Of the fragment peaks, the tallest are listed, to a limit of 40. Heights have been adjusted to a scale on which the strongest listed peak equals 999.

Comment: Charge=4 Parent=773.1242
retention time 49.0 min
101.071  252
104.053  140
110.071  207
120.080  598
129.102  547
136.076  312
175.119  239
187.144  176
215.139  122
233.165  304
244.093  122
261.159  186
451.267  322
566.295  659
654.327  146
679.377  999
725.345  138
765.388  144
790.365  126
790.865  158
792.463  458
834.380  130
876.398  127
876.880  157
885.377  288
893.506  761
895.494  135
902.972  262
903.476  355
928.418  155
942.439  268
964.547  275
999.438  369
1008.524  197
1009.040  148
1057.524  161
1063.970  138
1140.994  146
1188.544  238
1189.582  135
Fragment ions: [(175.119, "y1 +R"), (451.267, "y3 +YL"), (566.295, "y4 +D"), (679.377, "y5 +L"), (792.463, "y6 +L"), (893.506, "y7 +T"), (964.547, "y8 +A"), (261.159, "b2 +FI"), (1057.524, "b9"), (1188.544, "b10 +M"), (790.365, "b13++ +PYM"), (885.377, "b15++ +SC"), (999.438, "b17++ +LD"), (876.880, "b15-NH3++"), (1140.994, "b20-NH3++"), (233.165, "a2"), (187.144, "internal-TL-CO"), (215.139, "internal-TL"), (244.093, "internal-DQ"), (101.071, "immonium Q"), (104.053, "immonium M"), (110.071, "immonium H"), (120.080, "immonium F"), (136.076, "immonium Y"), (790.865, "b13++ iso1")]
What it could be:
#1 FIMDKGIDHMPYMSCLDQATLLDYLR (0.99)
PTMs: none | Elemental formula: C137H213N33O40S4 | Monoisotopic mass: 3088.4530 Da | Mass error: +4.7 ppm | Explained intensity: 72% | Bonds covered: 13 of 25 | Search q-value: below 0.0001 | From protein: Response regulator receiver protein (Amuc_0857, B2UQF5) | Location: 132-157 | Taxon: Akkermansia muciniphila | Order not shown by the fragments: F1-I2, M3-H9, P11-M13, S14-C15, L16-D17, Y24-L25

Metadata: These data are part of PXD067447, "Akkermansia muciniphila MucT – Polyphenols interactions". Sample organism: Akkermansia muciniphila ATCC BAA-835. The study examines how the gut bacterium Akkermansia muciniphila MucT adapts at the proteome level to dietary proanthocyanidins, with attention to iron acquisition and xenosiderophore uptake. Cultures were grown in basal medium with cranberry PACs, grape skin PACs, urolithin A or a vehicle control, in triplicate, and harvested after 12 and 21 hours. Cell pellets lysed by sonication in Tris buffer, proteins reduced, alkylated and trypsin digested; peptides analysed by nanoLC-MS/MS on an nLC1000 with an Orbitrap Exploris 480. Recorded for this sample: strain: MucT (ATCC BAA-835); material: cells; medium: basal medium; treatment: vehicle control; time: 21 h. The digestion used trypsin. Spectra were recorded on Orbitrap Exploris 480 using HCD fragmentation.